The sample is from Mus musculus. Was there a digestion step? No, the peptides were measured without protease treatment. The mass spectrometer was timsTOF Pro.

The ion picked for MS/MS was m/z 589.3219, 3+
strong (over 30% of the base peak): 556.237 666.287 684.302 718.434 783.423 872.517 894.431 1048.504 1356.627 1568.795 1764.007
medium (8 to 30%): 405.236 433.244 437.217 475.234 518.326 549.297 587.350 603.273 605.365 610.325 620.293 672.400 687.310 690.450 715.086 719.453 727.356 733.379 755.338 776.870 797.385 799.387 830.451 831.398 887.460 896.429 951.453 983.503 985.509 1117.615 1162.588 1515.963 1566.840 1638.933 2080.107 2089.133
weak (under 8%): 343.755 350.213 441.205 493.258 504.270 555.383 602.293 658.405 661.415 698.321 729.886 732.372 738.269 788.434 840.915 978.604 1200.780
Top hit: TVIKYLPGPLQDM[+15.9949]FK, probability 0.50 / TVLKYLPGPLQDM[+15.9949]FK, probability 0.50
The I/L forms fit the peaks equally well.
Neutral mass: 1764.944 Da
Labelled peaks for the first candidate: y3+ = 441.205, int IKYL = 518.326, y4+ = 556.237, b5-H2O+ = 587.350, b5+ = 605.365, y5-H2O+ = 666.287, y5+ = 684.302, a6+ = 690.450, b6+ = 718.434, y6-CH4SO+ = 733.379, y13++ = 783.423, y6+ = 797.385, b8+ = 872.517, y8-CH4SO+ = 887.460, y7+ = 894.431, y8+ = 951.453, y9+ = 1048.504